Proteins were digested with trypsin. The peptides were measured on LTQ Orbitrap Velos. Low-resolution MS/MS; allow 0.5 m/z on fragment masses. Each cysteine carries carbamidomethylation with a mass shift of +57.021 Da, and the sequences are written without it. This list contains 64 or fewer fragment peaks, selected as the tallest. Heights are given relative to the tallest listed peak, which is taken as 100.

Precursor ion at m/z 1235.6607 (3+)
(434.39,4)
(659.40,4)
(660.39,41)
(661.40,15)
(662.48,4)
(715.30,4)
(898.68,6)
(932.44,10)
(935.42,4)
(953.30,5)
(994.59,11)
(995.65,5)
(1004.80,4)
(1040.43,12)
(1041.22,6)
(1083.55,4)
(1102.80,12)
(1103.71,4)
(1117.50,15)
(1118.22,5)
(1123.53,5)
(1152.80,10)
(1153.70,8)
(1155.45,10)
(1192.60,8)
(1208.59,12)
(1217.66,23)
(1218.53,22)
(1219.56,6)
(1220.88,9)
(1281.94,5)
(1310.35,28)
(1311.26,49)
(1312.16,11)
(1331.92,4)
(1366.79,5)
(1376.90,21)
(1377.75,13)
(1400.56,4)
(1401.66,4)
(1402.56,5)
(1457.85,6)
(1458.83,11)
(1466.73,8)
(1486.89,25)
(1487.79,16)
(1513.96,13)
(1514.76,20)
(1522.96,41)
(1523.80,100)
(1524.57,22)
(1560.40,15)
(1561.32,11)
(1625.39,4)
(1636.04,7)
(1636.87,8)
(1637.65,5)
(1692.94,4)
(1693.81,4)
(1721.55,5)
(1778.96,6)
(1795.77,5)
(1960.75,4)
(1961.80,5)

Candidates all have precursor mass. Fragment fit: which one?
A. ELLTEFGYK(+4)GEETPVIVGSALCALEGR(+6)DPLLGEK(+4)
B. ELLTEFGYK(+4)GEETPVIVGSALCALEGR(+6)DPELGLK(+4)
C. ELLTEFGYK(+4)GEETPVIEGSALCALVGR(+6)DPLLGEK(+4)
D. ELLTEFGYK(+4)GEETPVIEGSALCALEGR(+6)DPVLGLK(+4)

ELLTEFGYK(+4)GEETPVIVGSALCALEGR(+6)DPELGLK(+4), option B. Matched b and y ions: 18 for A, 22 for B, 15 for C and 16 for D.

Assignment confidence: almost certain
Annotated peaks: 660.39 is y6, 1522.96 is b28++, 1486.89 is y28++, 1217.66 is y23++, 1376.90 is y26++, 1514.76 is b28-NH3++ or b28-H2O++, 661.40 is y6 isotope, 1117.50 is y31+++, 1560.40 is y29++, 1102.80 is y21++, 1208.59 is y23-H2O++, 994.59 is y9, 1192.60 is y33+++, 1778.96 is y17-NH3, 898.68 is y17++, 1795.77 is y17, 1721.55 is b32++, 995.65 is y9 isotope, 953.30 is b8, 1123.53 is y10, 434.39 is y4, 1692.94 is b31++, 935.42 is b8-H2O, 1004.80 is y19++, 1400.56 is b12, 1401.66 is b12 isotope, 715.30 is b6-H2O